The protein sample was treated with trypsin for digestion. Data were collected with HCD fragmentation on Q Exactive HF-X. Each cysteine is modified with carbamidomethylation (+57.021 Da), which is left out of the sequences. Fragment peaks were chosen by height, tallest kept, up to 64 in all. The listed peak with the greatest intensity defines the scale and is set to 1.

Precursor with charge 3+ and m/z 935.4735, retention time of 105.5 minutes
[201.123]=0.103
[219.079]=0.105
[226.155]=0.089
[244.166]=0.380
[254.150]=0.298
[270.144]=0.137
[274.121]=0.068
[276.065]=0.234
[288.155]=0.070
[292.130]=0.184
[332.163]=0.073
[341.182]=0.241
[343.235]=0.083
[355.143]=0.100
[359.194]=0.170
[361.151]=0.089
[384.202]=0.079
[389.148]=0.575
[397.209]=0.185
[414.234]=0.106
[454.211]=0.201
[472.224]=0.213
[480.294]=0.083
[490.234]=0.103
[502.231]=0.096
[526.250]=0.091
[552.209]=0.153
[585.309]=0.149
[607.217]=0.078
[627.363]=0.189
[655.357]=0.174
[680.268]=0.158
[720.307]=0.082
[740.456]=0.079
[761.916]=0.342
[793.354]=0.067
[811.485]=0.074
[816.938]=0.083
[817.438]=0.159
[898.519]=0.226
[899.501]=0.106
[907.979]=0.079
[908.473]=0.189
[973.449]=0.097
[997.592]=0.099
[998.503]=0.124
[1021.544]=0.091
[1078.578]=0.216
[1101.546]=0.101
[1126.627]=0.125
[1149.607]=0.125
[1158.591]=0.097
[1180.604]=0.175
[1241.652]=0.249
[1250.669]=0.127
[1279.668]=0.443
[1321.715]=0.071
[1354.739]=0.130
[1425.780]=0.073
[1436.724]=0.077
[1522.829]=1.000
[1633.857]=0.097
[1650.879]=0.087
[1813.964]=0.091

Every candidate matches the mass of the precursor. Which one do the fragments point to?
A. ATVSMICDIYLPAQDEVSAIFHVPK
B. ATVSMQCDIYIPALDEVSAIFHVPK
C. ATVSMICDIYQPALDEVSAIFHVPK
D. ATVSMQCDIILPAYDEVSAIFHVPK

C, sequence ATVSMICDIYQPALDEVSAIFHVPK. Per candidate, the matched b and y ions number 16 for A, 16 for B, 20 for C and 12 for D.

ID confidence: 99%
Ion assignments:
201.123,int. TV
219.079,int. SM
226.155,y2-H2O
244.166,y2
254.150,b3-H2O
274.121,int. IC
276.065,int. CD
292.130,int. YQ
332.163,int. SMI
341.182,b4-H2O
343.235,y3
359.194,b4
384.202,int. FHV
389.148,int. ICD
397.209,int. PALD
472.224,b5-H2O
480.294,y4
490.234,b5
502.231,int. ICDI
526.250,int. PALDE
585.309,b6-H2O
627.363,y5
740.456,y6
761.916,y14 2+
811.485,y7
816.938,y15-H2O 2+
817.438,y15-NH3 2+
898.519,y8
973.449,b9-H2O
997.592,y9
1021.544,y18 2+
1101.546,y19 2+
1126.627,y10
1241.652,y11
1354.739,y12
1425.780,y13
1522.829,y14
1633.857,y15-NH3
1650.879,y15
1813.964,y16
Further peaks fit a co-eluting peptide: SSIFDATAGIALTDDFVK, 2+, precursor 935.97. Ions: b3 288.155, y8 908.473, y10 1078.578, y12 1250.669, y14 1436.724